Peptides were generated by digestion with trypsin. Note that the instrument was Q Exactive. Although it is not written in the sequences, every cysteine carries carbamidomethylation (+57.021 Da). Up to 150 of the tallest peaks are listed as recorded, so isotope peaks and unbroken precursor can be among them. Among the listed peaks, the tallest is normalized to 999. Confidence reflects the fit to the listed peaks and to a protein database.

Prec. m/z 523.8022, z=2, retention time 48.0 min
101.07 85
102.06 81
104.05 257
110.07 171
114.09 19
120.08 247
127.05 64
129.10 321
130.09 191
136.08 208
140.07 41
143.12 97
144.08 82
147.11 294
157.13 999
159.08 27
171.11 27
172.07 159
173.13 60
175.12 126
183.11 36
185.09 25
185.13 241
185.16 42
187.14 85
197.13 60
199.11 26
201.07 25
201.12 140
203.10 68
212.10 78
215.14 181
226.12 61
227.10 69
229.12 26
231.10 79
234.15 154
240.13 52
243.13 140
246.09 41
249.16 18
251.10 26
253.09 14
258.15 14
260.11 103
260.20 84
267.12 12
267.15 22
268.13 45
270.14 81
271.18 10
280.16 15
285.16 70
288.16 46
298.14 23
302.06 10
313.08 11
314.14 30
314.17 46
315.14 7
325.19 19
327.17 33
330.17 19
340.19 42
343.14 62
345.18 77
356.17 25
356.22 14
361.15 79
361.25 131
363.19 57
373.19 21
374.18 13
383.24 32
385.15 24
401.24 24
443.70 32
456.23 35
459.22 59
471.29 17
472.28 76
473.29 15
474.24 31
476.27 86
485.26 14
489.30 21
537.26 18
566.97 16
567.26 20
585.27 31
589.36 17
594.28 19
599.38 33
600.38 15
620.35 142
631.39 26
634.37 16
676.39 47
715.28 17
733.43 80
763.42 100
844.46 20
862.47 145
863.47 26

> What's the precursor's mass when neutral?
Take the m/z, subtract 1.00728, multiply what remains by 2, and you get 1045.590 Da.

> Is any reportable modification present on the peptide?
No reportable modification.

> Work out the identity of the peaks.
mz,ion
147.11,y1 +K
260.20,y2 +L
361.25,y3 +T
489.30,y4 +Q
620.35,y5 +M
733.43,y6 +L
862.47,y7 +E
185.13,b2 +AI
314.17,b3 +E
129.10,y1-H2O
130.09,y1-NH3
471.29,y4-H2O
472.28,y4-NH3
844.46,y7-H2O
157.13,a2
343.14,internal-MQT-H2O
356.22,internal-IEL
361.15,internal-MQT
373.19,internal-LMQ
474.24,internal-LMQT
101.07,imm. Q
102.06,imm. E
104.05,imm. M
863.47,y7 M+1

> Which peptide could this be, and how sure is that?
AIELMQTLK [very high]
Probable second peptide in the scan: NGLSSLLESK (2+), giving b2 172.07, y2 234.15, b3 285.16, y3 363.19, b5 459.22, y4 476.27, y5 589.36, y6 676.39, y7 763.42